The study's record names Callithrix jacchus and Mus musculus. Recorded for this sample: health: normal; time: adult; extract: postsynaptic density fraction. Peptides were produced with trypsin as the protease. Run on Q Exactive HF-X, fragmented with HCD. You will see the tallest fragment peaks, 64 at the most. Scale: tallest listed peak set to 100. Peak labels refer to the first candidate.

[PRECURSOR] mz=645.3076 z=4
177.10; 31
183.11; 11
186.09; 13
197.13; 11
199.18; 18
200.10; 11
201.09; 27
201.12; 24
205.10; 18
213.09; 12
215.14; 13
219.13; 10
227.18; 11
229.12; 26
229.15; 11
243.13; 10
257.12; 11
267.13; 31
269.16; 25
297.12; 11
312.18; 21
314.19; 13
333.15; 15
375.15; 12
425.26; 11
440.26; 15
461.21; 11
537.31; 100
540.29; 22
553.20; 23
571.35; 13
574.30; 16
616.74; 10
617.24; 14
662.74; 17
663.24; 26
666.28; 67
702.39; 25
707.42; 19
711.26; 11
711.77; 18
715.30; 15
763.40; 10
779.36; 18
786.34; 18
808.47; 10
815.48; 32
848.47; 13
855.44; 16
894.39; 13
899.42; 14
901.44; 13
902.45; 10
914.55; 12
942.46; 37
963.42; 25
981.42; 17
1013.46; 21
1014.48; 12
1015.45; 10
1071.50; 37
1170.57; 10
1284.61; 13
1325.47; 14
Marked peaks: {"y4+": 540.29, "b5+": 553.20, "b6+": 666.28, "b7+": 779.36, "y7+": 855.44, "b8+": 894.39, "y8+": 942.46, "b9-H2O+": 963.42, "b9+": 981.42, "y9+": 1071.50, "y10+": 1170.57, "y11+": 1284.61}
Best match: HDQGDLIDSIEANVESSEVHVER
Certainty: very strong, 99%
Elemental formula: C106H168N32O43; Precursor mass error: +2.7 ppm; Matched intensity: 25%; Neutral mass: 2577.201 Da; Cleavage: one end was not made by the enzyme; Order not fixed by the main ion series: H1-D5, I10-A12, S17-V19, H20-R23